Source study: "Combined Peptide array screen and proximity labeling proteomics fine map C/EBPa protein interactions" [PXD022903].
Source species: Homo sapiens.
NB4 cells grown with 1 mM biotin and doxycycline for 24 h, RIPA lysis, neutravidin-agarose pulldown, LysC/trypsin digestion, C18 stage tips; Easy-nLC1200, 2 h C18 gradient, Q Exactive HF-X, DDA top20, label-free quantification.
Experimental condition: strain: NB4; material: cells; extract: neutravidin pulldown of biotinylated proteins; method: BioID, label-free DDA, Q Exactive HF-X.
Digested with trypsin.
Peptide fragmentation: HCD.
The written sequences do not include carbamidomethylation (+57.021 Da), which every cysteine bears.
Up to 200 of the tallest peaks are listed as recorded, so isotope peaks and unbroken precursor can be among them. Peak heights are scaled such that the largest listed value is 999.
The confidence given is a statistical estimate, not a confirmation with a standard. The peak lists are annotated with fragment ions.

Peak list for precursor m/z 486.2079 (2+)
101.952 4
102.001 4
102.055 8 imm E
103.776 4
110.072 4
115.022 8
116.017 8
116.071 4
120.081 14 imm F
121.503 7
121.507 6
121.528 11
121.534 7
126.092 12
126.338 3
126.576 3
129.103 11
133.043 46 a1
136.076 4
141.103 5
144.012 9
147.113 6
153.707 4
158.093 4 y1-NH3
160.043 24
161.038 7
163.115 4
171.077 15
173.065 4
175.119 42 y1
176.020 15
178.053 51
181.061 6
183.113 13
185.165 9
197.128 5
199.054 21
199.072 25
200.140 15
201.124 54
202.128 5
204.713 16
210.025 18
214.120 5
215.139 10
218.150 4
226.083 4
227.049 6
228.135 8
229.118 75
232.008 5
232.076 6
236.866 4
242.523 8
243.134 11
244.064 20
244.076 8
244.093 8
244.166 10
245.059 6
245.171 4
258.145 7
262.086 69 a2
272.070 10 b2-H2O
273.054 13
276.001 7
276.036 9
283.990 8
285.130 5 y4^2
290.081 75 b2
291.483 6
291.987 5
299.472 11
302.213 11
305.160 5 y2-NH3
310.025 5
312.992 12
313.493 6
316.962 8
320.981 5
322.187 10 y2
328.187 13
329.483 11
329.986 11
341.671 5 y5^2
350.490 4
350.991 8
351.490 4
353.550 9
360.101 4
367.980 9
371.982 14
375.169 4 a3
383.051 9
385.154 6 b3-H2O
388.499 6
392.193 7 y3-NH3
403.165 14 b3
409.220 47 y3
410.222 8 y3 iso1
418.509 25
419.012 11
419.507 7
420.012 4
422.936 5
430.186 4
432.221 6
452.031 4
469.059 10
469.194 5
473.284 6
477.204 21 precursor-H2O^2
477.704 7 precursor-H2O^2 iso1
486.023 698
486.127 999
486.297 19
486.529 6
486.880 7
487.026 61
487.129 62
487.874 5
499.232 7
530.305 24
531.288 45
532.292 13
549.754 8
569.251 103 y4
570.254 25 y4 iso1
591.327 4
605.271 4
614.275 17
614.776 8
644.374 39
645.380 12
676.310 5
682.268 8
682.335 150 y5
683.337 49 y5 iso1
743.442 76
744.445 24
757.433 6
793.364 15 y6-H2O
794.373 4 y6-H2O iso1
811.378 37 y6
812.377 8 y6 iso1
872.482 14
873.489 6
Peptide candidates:
1. CELCSFR (confidence 99%)
PTMs: only the fixed ones
Formula: C39H62N12O13S2
Calculated mass: 970.4001 Da
Precursor error: +1.2 ppm
Backbone bonds with an ion: 6 of 6
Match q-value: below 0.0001
Source protein: Zinc finger protein Pegasus (IKZF5, Q9H5V7)
Taxon: Homo sapiens
Another precursor seems to contribute: VEVIVQER [z=2] - b2 229.118, b3 328.187, y3 432.221, y4 531.288, y5 644.374, y6 743.442, y7 872.482